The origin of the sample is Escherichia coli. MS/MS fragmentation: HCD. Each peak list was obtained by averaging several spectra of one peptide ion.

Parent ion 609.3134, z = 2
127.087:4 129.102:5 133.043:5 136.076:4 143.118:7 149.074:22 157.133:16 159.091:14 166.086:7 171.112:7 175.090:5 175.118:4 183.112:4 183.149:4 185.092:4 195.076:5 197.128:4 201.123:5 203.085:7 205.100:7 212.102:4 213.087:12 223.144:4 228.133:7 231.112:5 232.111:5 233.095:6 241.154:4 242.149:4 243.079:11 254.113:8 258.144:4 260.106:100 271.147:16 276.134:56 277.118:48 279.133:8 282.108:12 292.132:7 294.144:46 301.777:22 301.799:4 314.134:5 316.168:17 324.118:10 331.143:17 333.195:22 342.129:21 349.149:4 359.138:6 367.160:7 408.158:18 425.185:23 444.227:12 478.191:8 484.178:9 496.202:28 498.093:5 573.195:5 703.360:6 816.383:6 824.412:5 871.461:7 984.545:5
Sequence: LNMGVGEAIADK (confidence 0.60)
Identified fragments: 228.133 [b2]; 703.360 [y7]; 129.102 [y1-H2O]